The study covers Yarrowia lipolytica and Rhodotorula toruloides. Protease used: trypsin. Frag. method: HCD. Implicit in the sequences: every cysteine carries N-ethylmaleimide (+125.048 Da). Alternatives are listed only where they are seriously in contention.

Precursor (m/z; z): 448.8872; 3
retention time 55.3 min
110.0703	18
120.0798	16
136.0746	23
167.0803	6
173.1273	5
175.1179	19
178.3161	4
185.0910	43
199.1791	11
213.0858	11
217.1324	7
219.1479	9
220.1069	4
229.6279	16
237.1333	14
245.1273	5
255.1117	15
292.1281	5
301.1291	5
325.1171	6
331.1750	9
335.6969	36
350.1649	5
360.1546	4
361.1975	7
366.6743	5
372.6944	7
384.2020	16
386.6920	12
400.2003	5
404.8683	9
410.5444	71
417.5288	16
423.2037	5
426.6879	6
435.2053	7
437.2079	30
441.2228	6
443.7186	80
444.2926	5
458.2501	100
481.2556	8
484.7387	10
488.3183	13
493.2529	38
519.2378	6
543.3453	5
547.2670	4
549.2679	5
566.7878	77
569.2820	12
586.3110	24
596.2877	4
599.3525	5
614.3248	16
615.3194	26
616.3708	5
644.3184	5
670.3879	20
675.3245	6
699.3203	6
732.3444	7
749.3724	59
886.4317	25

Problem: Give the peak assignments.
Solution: y1+ +R 175.12, y2+ +W 361.20, y3+ +P 458.25, y3++ 229.63, y4+ +Q 586.31, y5+ +Y 749.37, y6+ +H 886.43, y6++ 443.72, y7++ +V 493.25, y8++ +F 566.79, y9++ +P 615.32, y9+++ 410.54, b2+ +DP 213.09, b3+ +F 360.15, b5+ +VH 596.29, y3-NH3+ 441.22, y4-NH3+ 569.28, y5-NH3+ 732.34, y5-NH3++ 366.67, y7-NH3++ 484.74, b7-H2O++ 435.21, a2+ 185.09, int PF-CO 217.13, int VH 237.13, int PF 245.13, int YQ 292.13, int HY 301.13, int FVH 384.20, int VHY 400.20, int PFVH 481.26, int FVHY 547.27, int PFVHY 644.32, immonium H 110.07, immonium F 120.08, immonium Y 136.07

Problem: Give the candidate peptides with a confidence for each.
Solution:
1) DPFVHYQPWR (0.99)